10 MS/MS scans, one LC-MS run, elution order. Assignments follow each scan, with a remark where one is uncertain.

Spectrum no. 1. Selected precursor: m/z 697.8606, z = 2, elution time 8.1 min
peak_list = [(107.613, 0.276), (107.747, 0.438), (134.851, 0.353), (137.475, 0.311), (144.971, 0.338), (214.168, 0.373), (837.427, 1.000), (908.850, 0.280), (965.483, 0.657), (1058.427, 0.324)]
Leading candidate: TTNLGAPSHAAQAR - 0.60; something else - 0.40
Peak annotations:
- y(8), 837.427
- y(10), 965.483

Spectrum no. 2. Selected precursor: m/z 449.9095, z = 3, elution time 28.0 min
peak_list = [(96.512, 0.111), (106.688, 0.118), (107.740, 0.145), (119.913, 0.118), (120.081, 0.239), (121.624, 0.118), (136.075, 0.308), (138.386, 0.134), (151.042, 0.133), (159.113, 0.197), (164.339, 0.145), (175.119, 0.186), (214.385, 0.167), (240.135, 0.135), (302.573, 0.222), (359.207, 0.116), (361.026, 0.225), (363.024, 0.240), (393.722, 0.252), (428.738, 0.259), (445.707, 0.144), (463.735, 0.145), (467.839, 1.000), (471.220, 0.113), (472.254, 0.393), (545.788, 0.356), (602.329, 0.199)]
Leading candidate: GSLFSPNSNLRR - 0.90
Peak annotations:
- imm F, 120.081
- y(1), 175.119
- b(3)-H2O, 240.135
- y(7)++, 428.738
- y(8)++, 472.254
- y(9)++, 545.788
- y(10)++, 602.329

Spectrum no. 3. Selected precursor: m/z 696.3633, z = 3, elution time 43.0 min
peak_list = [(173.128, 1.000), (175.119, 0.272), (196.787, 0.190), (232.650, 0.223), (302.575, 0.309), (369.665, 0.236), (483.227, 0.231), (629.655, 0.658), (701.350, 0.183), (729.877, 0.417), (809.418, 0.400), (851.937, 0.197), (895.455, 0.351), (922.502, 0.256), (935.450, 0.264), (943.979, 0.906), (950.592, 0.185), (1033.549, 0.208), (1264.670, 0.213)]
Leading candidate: SLPSMLGHDVQINTQYKR - 0.90
Peak annotations:
- a(2), 173.128
- y(1), 175.119
- y(16)+++, 629.655
- y(12)++, 729.877
- y(6), 809.418
- y(14)++, 851.937
- y(15)++, 895.455
- y(7), 922.502
- y(16)++, 943.979
- y(8)-NH3, 1033.549
- y(10), 1264.670

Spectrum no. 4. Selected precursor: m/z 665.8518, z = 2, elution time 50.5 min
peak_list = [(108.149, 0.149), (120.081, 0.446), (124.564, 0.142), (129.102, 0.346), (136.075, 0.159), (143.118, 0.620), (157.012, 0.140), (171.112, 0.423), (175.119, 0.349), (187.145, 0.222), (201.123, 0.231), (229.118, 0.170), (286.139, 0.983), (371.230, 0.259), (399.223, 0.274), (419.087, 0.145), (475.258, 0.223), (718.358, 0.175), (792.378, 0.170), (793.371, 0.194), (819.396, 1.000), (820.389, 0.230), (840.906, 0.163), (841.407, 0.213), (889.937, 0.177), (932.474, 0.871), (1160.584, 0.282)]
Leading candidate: GIDIITNEVSNR - 0.99
Peak annotations:
- a(2), 143.118
- b(2), 171.112
- y(1), 175.119
- int ID-CO, 201.123
- int ID, 229.118
- b(3), 286.139
- a(4), 371.230
- b(4), 399.223
- y(4), 475.258
- y(6), 718.358
- y(7), 819.396
- y(8), 932.474
- y(10), 1160.584

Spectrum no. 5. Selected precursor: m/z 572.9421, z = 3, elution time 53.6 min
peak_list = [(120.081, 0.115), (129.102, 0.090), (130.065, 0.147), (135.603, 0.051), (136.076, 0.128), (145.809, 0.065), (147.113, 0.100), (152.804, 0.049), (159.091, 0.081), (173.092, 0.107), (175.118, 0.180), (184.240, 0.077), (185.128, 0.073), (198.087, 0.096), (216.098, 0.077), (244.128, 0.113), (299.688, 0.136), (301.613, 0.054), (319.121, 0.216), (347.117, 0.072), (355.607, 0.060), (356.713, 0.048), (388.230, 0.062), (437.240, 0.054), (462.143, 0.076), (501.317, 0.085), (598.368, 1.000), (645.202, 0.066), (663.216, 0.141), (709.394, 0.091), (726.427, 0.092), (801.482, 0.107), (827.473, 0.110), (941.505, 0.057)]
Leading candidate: C[+57.0215]WDNSLNTQPLNVR - 0.99
Peak annotations:
- imm W, 159.091
- y(1), 175.118
- int NT-H2O, 198.087
- int NT, 216.098
- y(5)++, 299.688
- a(2), 319.121
- b(2), 347.117
- y(3), 388.230
- b(3), 462.143
- y(4), 501.317
- y(5), 598.368
- b(5), 663.216
- y(6)-NH3, 709.394
- y(6), 726.427
- y(7), 827.473

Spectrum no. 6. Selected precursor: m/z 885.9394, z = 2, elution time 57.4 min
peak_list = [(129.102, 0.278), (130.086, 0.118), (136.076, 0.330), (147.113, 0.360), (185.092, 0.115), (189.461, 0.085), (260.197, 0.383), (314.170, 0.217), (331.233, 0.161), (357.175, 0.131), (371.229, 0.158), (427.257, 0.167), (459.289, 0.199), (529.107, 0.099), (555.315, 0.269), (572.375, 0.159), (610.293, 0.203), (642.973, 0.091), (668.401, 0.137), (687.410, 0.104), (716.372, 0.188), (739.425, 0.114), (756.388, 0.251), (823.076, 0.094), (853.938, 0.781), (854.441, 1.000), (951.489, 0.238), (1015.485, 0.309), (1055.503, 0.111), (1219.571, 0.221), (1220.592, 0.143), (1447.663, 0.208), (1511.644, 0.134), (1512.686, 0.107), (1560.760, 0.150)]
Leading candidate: GM[+15.9949]LRIEPSDFGYELK - 0.90
Peak annotations:
- y(1)-H2O, 129.102
- y(1)-NH3, 130.086
- imm Y, 136.076
- y(1), 147.113
- y(2), 260.197
- y(3)-H2O, 371.229
- b(11)++, 610.293
- b(6), 716.372
- y(6), 756.388
- precursor-CH4SO++, 853.938
- precursor-CH4SO++ isotope, 854.441
- b(9)-CH4SO, 951.489
- b(9), 1015.485
- y(9), 1055.503
- b(11), 1219.571
- b(14)-CH4SO, 1560.760

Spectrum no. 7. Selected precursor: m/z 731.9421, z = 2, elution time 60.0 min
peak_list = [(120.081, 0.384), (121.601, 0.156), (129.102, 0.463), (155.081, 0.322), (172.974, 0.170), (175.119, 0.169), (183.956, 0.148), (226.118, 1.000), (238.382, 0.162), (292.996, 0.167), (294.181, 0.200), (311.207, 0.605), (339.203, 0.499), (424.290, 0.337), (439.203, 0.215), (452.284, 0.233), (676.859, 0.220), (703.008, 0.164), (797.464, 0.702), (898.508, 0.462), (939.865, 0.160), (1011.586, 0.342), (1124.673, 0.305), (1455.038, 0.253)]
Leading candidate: GPAIILTPGFHLVK - 0.90
Peak annotations:
- imm F, 120.081
- y(1)-H2O, 129.102
- b(2), 155.081
- b(3), 226.118
- a(4), 311.207
- b(4), 339.203
- a(5), 424.290
- int PGFH, 439.203
- b(5), 452.284
- y(7), 797.464
- y(8), 898.508
- y(9), 1011.586
- y(10), 1124.673

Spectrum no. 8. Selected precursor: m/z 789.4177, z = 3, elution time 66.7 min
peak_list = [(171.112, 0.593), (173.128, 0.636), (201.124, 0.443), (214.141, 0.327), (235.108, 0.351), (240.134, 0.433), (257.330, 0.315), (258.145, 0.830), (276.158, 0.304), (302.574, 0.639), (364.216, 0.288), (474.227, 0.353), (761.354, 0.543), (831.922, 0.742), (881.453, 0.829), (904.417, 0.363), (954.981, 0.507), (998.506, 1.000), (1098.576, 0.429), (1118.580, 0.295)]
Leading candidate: GLSISFVSTEEDEKVLKDIEK - 0.90
Peak annotations:
- b(2), 171.112
- int LS-CO, 173.128
- int LS, 201.124
- int SF, 235.108
- b(3)-H2O, 240.134
- b(3), 258.145
- y(2), 276.158
- y(6)-H2O++, 364.216
- y(14)++, 831.922
- y(15)++, 881.453
- y(16)++, 954.981
- y(17)++, 998.506
- y(19)++, 1098.576

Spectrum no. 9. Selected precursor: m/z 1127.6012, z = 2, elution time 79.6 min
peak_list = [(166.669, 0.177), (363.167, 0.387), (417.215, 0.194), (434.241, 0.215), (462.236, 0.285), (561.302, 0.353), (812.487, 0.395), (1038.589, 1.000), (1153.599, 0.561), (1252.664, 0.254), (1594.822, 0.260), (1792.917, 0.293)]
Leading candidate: YGAAVVVNDLVDPEPVVQEIK - 0.90
Peak annotations:
- b(4), 363.167
- a(5), 434.241
- b(5), 462.236
- b(6), 561.302
- y(7), 812.487
- y(9), 1038.589
- y(10), 1153.599
- y(11), 1252.664
- y(14), 1594.822

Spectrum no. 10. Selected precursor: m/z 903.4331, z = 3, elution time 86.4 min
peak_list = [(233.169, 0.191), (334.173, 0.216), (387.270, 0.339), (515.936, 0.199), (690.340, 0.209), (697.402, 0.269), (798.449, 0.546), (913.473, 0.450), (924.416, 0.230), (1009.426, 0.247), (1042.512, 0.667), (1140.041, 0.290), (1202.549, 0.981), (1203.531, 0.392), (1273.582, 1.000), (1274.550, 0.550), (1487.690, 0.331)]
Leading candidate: AVYWSESGELVTLAC[+57.0215]EDTFYVLR - 0.90
Peak annotations:
- b(3), 334.173
- y(3), 387.270
- y(5), 697.402
- y(6), 798.449
- y(7), 913.473
- b(9), 1009.426
- y(8), 1042.512
- y(9), 1202.549
- y(10), 1273.582
- y(12), 1487.690

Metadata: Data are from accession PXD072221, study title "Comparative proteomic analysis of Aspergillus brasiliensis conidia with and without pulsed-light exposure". The origin of the sample is Aspergillus brasiliensis CBS 101740. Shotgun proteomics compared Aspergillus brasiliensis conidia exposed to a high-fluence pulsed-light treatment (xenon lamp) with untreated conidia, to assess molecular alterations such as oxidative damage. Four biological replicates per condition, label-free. Sample conditions: strain: CBS 101740; material: conidia; treatment: untreated control; dose: 0 J/cm2. The proteins underwent trypsin digestion. Instrument for these spectra: Q Exactive HF.